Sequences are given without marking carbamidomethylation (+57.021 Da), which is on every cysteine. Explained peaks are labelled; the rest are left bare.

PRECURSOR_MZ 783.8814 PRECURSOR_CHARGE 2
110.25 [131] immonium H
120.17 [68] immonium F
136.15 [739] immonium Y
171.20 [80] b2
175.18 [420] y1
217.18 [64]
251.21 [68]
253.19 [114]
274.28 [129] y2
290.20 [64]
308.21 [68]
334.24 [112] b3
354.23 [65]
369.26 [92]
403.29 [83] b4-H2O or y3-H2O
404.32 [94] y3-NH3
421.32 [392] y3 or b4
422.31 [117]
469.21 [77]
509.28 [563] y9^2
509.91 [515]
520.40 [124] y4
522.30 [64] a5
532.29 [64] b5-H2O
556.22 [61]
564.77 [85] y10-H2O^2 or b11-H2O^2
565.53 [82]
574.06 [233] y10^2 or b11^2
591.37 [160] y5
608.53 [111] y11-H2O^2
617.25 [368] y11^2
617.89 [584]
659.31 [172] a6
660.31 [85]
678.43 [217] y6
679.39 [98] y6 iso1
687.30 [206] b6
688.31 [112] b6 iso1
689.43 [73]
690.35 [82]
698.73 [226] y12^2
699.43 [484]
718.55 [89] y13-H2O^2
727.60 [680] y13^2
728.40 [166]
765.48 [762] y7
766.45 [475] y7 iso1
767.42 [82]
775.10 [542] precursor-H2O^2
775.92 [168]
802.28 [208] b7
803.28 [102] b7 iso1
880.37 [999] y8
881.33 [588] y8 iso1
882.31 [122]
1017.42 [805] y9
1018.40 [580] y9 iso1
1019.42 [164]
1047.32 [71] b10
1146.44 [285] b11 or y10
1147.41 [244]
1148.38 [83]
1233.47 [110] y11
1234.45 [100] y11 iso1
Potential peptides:
  LGYSEHDSSAVFVR, 0.99
Chemical formula: C69H103N19O23; Theoretical neutral mass: 1565.7474 Da; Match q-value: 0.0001; Protein match: Cytokine-like nuclear factor N-PAC (Ndf, Q8T079); Neutral mass: 1565.748 Da; Residues whose order the peaks leave open: S4-E5, V11-F12

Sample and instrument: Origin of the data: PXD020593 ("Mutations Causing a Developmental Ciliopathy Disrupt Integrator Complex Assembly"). The study's record names Drosophila melanogaster and Homo sapiens. Sample details: strain: S2. Digestion was done with trypsin. The instrument was Orbitrap Fusion. Fragment m/z values are accurate only to about 0.5.